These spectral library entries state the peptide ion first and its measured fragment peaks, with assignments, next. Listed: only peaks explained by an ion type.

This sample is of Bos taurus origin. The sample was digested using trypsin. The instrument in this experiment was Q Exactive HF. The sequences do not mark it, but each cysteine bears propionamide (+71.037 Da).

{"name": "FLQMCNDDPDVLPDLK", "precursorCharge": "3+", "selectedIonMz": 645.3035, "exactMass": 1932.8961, "msms": {"147.1131": [330, "y1"],"213.0865": [440, "int DP"],"233.1649": [325, "a2"],"260.1962": [413, "y2"],"261.1589": [175, "b2"],"289.0951": [134, "int CN"],"312.1571": [235, "int PDV"],"326.1715": [236, "int LPD"],"389.2178": [388, "b3"],"448.7570": [317, "y8^2"],"472.2754": [999, "y4"],"519.1472": [128, "int CNDD"],"585.3647": [225, "y5"],"684.4256": [285, "y6"],"799.4551": [341, "y7"],"896.5010": [449, "y8"]}}
Conf.: 99%

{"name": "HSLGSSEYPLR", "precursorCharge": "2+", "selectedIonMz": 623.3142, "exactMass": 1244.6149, "msms": {"86.0963": [94, "Imm-L/I"],"102.0552": [42, "Imm-E"],"110.0714": [999, "Imm-H"],"112.0881": [48, "Imm-R-17"],"136.0751": [126, "Imm-Y"],"175.1193": [246, "y1"],"197.1029": [62, "a2"],"207.0867": [46, "b2-18"],"225.0978": [608, "b2"],"385.2563": [62, "y3"],"548.3173": [106, "y4"],"614.2974": [663, "p-18^2"],"908.4453": [232, "y8"],"1021.5220": [371, "y9"],"1108.5702": [367, "y10"]}}
Conf.: 99%

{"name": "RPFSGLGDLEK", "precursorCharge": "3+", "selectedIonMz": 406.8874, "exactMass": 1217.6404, "msms": {"86.0968": [999, "Imm-L/I"],"120.0808": [224, "Imm-F"],"127.0491": [38, "int SG-18"],"129.1019": [129, "y1-18"],"130.0857": [47, "y1-17"],"145.0611": [40, "int SG"],"147.1124": [166, "y1"],"243.1323": [42, "int LE"],"254.1597": [145, "b2"],"258.1438": [146, "y2-18"],"276.1541": [109, "y2"],"286.1397": [97, "int LGD"],"389.2377": [193, "y3"],"401.2302": [122, "b3"],"470.2498": [57, "b4-18"],"504.2656": [72, "y4"],"517.2865": [134, "a5"],"527.2700": [84, "b5-18"],"545.2823": [723, "b5"],"561.2855": [594, "y5"],"731.3897": [75, "y7"]}}
Conf.: 99%

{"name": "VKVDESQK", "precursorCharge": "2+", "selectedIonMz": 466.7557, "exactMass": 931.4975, "msms": {"72.0813": [254, "Imm-V"],"84.0448": [64, "Imm-E-18"],"84.0813": [239, "Imm-K-17"],"88.0397": [68, "Imm-D"],"101.0711": [67, "Imm-Q"],"102.0552": [70, "Imm-E"],"129.1024": [999, "y1-18"],"130.0865": [67, "y1-17"],"147.1128": [145, "y1"],"228.1706": [102, "b2"],"408.7085": [80, "y7-17^2"],"417.2221": [234, "y7^2"],"606.2783": [75, "y5"],"705.3409": [320, "y6"]}}
Conf.: 99%

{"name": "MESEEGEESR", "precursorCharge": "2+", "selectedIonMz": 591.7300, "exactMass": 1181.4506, "msms": {"102.0549": [222, "Imm-E"],"104.0526": [742, "Imm-M"],"175.1183": [573, "y1"],"233.0937": [723, "a2"],"261.0883": [759, "b2"],"262.1493": [278, "y2"],"577.2530": [500, "y5"],"706.2951": [640, "y6"],"922.3683": [999, "y8"]}}
Conf.: 99%